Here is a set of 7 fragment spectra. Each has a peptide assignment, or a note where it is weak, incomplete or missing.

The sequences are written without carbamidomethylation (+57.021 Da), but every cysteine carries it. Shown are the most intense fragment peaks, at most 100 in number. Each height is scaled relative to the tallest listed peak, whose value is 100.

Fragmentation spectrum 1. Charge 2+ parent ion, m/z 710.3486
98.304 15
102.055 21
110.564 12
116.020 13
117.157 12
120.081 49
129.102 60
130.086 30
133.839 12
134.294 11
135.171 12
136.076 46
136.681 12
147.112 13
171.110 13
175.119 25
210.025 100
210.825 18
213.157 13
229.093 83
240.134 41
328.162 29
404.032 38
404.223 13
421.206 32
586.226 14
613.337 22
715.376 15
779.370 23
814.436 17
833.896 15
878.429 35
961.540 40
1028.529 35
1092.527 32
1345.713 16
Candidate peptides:
#1 NNVDVVIM[+15.9949]DTAGR, probability 99%
Peak identities: 175.12 [y1]; 229.09 [b2]; 328.16 [b3]; 404.22 [y4]; 715.38 [y7-CH4SO]; 779.37 [y7]; 814.44 [y8-CH4SO]; 878.43 [y8]; 1028.53 [y10-CH4SO]; 1092.53 [y10]

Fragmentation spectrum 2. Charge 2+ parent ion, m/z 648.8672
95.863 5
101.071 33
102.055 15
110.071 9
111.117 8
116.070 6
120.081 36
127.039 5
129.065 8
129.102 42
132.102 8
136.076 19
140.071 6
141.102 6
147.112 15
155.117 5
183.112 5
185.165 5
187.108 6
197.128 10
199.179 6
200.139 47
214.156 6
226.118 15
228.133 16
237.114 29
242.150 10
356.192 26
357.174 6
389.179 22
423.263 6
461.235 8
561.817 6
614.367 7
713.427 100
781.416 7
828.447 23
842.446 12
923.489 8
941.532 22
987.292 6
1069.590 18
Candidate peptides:
#1 LNQLQKEAQPK, probability 90%
Peak identities: 101.07 [imm(Q)]; 102.06 [imm(E)]; 129.10 [y1-H2O]; 147.11 [y1]; 200.14 [a2]; 228.13 [b2]; 356.19 [b3]; 828.45 [y7]; 941.53 [y8]; 1069.59 [y9]

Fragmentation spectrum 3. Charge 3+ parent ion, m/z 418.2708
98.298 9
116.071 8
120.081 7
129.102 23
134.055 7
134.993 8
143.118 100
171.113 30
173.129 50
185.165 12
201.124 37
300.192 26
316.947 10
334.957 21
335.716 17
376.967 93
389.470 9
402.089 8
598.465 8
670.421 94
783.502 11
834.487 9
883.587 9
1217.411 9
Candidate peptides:
#1 AVSLVLPQLKGK, probability 90%
Peak identities: 129.10 [y1-H2O]; 143.12 [a2]; 171.11 [b2]; 173.13 [int SL-CO]; 201.12 [int SL]; 300.19 [int VSL]; 335.72 [y6²⁺]; 670.42 [y6]; 783.50 [y7]

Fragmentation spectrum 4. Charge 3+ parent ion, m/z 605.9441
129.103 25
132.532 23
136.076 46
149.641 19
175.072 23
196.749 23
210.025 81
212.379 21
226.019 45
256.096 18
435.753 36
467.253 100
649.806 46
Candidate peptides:
#1 SSEDVYSDPGSTM[+15.9949]LRR, probability 60%
#2 another sequence or form, probability 40%
Peak identities: 136.08 [imm(Y)]; 175.07 [b2]; 467.25 [y8²⁺]; 649.81 [y11²⁺]

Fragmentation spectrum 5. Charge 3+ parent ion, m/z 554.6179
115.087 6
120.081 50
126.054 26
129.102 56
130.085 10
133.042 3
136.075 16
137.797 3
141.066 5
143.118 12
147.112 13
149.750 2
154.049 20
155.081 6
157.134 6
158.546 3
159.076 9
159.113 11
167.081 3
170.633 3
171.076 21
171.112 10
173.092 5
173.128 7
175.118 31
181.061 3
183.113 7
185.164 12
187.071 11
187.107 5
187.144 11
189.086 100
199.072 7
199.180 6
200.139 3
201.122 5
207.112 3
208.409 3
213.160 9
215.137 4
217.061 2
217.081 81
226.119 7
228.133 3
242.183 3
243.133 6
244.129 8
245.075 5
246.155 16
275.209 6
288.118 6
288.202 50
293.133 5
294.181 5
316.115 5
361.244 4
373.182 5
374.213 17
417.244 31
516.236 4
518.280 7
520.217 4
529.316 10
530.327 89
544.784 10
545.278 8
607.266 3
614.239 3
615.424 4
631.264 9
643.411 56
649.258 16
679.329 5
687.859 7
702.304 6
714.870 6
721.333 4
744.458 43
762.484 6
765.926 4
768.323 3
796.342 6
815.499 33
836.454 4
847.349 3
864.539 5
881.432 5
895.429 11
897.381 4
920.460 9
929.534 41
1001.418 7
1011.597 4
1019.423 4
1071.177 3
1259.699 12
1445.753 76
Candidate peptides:
#1 ESASIACQRVTGNLR, probability 75%
#2 another sequence or form, probability 25%
Peak identities: 133.04 [imm(C(cam))]; 175.12 [y1]; 189.09 [a2]; 199.07 [b2-H2O]; 217.08 [b2]; 288.12 [b3]; 288.20 [y2]; 516.24 [int ACQR]; 687.86 [y12²⁺]; 714.87 [y13-NH3²⁺]; 847.35 [b8]; 1445.75 [y13]

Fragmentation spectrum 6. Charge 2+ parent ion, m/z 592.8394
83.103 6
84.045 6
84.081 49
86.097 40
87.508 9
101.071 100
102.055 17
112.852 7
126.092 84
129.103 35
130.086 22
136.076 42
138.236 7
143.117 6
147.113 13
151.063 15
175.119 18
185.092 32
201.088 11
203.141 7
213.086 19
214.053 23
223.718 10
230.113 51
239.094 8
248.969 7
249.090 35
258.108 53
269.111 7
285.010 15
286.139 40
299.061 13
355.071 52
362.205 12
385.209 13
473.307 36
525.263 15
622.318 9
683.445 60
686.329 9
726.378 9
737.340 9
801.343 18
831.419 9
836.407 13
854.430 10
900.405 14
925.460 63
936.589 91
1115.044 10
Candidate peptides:
#1 TM[+15.9949]GPVPLPTKK, probability 90%
Peak identities: 84.08 [imm(K-NH3)]; 86.10 [imm(L/I)]; 129.10 [y1-H2O]; 130.09 [y1-NH3]; 147.11 [y1]; 185.09 [b2-CH4SO]; 249.09 [b2]; 473.31 [y4]; 683.45 [y6]; 936.59 [y9]

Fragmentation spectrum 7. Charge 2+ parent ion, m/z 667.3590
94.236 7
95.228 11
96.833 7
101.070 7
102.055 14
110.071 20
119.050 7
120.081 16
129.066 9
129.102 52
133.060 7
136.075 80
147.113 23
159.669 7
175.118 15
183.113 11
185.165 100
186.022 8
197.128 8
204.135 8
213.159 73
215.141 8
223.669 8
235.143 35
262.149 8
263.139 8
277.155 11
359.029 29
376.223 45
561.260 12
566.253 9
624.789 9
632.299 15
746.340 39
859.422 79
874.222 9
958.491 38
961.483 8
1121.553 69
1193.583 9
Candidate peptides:
#1 VIYVLNANQDGK, probability 99%
Peak identities: 101.07 [imm(Q)]; 129.10 [y1-H2O]; 136.08 [imm(Y)]; 147.11 [y1]; 185.17 [a2]; 204.14 [y2]; 213.16 [b2]; 235.14 [int YV-CO]; 263.14 [int YV]; 277.16 [int IY]; 376.22 [b3]; 561.26 [y5]; 632.30 [y6]; 746.34 [y7]; 859.42 [y8]; 958.49 [y9]; 1121.55 [y10]

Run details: Sample species: Arabidopsis thaliana. Anti-GFP co-immunoprecipitation from 14-day-old Arabidopsis seedlings; LC-MS/MS on a Q Exactive Plus with HCD fragmentation. The enzyme used for digestion was trypsin. Multiply charged fragments may be listed at their singly charged m/z, since the data were charge-deconvoluted.